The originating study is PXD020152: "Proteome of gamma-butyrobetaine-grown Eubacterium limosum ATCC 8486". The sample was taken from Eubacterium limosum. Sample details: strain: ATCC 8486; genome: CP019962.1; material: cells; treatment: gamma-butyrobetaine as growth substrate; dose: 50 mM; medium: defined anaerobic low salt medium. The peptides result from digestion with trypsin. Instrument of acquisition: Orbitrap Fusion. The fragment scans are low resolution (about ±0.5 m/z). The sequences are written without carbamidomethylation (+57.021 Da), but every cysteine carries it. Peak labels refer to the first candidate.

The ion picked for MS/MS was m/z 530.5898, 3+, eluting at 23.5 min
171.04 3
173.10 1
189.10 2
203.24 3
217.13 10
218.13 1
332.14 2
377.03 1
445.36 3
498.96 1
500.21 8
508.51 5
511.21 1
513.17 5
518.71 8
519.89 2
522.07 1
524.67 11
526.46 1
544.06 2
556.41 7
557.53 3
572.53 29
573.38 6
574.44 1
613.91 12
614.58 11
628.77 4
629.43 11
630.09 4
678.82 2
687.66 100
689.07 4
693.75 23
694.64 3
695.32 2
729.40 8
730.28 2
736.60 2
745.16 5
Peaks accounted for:
500.21	y9^2
556.41	y10^2
613.91	y11^2
687.66	y12^2
745.16	y13^2
217.13	b2
693.75	b12^2
189.10	a2
524.67	p-H2O^3
Putative IDs:
#1 TDFDLTQHQNVSGK (very strong)
PTMs: none
Explained intensity: 57%
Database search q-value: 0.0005
Precursor neutral mass: 1588.748 Da